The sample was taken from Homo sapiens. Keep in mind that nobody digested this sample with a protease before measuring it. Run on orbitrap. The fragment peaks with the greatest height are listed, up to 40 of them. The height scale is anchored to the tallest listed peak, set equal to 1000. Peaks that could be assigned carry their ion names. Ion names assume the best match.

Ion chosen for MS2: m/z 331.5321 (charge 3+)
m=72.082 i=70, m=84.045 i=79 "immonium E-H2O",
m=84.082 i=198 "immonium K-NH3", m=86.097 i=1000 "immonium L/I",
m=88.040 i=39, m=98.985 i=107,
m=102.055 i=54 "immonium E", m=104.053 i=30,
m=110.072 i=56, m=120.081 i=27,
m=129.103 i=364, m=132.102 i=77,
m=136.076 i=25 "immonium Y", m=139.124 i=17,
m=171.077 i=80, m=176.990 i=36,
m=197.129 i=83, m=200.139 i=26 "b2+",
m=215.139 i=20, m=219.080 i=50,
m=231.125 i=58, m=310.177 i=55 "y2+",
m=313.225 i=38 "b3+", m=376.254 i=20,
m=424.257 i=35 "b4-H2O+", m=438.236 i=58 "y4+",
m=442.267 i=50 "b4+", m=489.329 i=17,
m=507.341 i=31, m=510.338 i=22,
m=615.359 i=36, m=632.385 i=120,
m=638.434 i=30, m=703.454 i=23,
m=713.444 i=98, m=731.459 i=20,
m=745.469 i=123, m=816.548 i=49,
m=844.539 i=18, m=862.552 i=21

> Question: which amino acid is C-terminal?
Residue: tyrosine (Y).

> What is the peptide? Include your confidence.
KALELGAKY (firm, 99%)

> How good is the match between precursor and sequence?
Calculation gives m/z 331.5307, hence an error of +4.3 ppm.

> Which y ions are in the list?
y2 and y4.

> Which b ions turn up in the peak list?
b2, b3 and b4.

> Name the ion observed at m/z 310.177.
The peak at m/z 310.177 is the ion y2+, which here means the last 2 residues (KY), charge 1+.